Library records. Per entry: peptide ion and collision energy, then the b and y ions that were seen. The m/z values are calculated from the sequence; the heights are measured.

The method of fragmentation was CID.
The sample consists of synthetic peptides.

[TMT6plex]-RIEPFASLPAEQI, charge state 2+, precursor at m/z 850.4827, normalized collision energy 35
386.271 3 b1
389.203 1 y3
472.282 2 b6++
499.355 6 b2
515.798 5 b7++
557.293 21 y5
572.340 17 b8++
620.866 16 b9++
628.398 28 b3
656.385 12 b10++
670.377 7 y6
720.906 37 b11++
725.451 10 b4
757.409 10 y7
784.935 100 b12++
828.446 30 y8
872.519 1 b5
943.556 8 b6
1030.588 7 b7
1072.567 5 y10
1143.672 39 b8
1201.610 2 y11
1240.725 1 b9
1311.762 3 b10
1440.805 6 b11

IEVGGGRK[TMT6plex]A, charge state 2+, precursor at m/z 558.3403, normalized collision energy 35
243.134 10 b2
335.188 2 b7++
342.202 1 b3
359.232 2 y5++
387.743 4 y6++
399.224 2 b4
437.277 100 y7++
447.313 9 y2
456.245 1 b5
501.798 12 y8++
513.267 2 b6
513.817 19 b8++
669.368 4 b7
717.457 3 y5
774.478 7 y6
873.547 6 y7
1002.589 1 y8

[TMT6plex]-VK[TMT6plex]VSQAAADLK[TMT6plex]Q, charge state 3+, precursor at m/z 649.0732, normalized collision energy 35
329.239 6 b1
343.752 9 b2++
393.286 13 b3++
436.802 16 b4++
500.831 29 b5++
504.334 20 y2
536.350 42 b6++
537.311 29 y8++
571.869 45 b7++
580.827 6 y9++
607.387 22 b8++
617.418 42 y3
630.361 3 y10++
664.901 100 b9++
686.497 3 b2
721.443 22 b10++
732.445 25 y4
785.565 4 b3
803.482 26 y5
808.990 9 y11++
872.597 3 b4
874.520 17 y6
900.072 4 b11++
945.557 12 y7
1000.656 3 b5
1071.693 1 b6
1073.615 3 y8
1142.730 3 b7
1160.647 6 y9
1259.716 1 y10
1328.794 3 b9

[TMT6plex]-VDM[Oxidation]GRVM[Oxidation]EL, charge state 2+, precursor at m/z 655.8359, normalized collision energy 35
329.239 10 b1
402.715 6 b5++
408.180 2 y3
444.266 100 b2
452.250 2 b6++
507.248 3 y4
525.767 9 b7++
590.289 27 b8++
591.301 16 b3
648.322 3 b4
720.371 4 y6
804.424 5 b5
867.406 62 y7
903.492 1 b6
982.433 9 y8
1050.527 1 b7

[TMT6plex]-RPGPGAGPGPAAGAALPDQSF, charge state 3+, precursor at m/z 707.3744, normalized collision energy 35
253.118 1 y2
383.232 1 b6++
386.271 2 b1
593.257 45 y5
608.343 17 b12++
636.854 1 b13++
637.398 22 b4
672.373 59 b14++
694.420 4 b5
764.433 100 b16++
765.457 93 b6
777.378 3 y7
848.415 1 y8
870.473 5 b18++
905.436 3 y9
934.502 21 b19++
976.553 1 b9
978.018 2 b20++